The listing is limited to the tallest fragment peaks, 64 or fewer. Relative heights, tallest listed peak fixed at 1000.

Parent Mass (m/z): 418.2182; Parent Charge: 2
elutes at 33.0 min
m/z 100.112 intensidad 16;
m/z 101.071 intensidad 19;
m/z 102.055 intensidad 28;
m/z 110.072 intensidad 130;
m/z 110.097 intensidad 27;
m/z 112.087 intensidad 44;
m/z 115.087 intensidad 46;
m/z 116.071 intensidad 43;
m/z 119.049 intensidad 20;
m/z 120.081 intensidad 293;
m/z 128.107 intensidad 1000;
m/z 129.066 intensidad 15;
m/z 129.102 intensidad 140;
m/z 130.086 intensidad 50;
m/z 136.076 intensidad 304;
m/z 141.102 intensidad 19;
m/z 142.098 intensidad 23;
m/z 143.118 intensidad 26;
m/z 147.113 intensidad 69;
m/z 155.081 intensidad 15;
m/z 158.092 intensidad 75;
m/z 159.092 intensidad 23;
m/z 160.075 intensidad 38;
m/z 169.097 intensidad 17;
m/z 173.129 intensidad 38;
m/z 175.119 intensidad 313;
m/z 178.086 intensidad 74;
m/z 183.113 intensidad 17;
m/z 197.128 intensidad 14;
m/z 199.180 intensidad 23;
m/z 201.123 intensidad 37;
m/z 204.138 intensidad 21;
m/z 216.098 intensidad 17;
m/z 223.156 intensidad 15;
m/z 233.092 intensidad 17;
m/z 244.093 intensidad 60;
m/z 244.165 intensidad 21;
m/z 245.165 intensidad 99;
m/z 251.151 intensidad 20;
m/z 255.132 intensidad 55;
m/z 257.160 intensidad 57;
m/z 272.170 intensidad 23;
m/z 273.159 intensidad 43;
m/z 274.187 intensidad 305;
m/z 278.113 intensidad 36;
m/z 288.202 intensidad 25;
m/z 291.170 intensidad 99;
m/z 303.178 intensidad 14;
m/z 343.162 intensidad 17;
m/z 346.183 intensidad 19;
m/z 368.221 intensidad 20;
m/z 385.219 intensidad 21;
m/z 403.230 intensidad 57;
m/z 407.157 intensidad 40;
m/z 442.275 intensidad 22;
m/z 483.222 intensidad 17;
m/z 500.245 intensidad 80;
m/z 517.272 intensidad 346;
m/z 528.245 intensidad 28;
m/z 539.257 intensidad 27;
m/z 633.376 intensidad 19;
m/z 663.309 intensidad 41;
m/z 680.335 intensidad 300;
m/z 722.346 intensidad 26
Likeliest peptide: KPAGYDGK - 60% / ISFESPR - 10%
The evidence is split between these peptides.
Marked peaks for the leading candidate: y1-H2O at 129.102 | y1-NH3 at 130.086 | immonium Y at 136.076 | y1 at 147.113 | b4-NH3++ at 169.097 | y2 at 204.138 | b5-NH3 at 500.245 | b5 at 517.272 | y5 at 539.257

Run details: The peptides result from digestion with trypsin. Fragmentation by HCD; spectra measured on Q Exactive.